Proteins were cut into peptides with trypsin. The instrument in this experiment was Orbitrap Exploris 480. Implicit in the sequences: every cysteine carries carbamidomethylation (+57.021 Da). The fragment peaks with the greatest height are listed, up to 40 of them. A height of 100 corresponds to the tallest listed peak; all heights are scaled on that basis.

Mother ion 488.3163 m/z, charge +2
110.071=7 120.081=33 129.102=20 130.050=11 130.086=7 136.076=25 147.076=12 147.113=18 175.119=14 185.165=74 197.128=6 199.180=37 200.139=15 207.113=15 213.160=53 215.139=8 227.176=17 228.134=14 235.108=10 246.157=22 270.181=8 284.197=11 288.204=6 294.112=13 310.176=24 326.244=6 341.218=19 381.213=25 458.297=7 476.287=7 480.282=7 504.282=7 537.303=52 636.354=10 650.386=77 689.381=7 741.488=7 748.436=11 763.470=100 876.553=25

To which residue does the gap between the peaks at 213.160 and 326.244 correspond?
The residue matching the gap of 113.084 is leucine or isoleucine (L/I), residue mass 113.084.

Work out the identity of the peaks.
* 129.102 = y1-H2O+
* 130.086 = y1-NH3+
* 136.076 = imm Y
* 147.113 = y1+
* 185.165 = a2+
* 199.180 = int(LI-CO)
* 207.113 = int(AY-CO)
* 213.160 = b2+
* 227.176 = int(LI)
* 228.134 = int(GVA)
* 235.108 = int(AY)
* 270.181 = int(LGV)
* 284.197 = int(ILG)
* 310.176 = y2+
* 326.244 = b3+
* 341.218 = int(LGVA)
* 381.213 = y3+
* 480.282 = y4+
* 537.303 = y5+
* 650.386 = y6+
* 763.470 = y7+
* 876.553 = y8+

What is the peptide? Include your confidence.
1. VLILGVAYK | 99%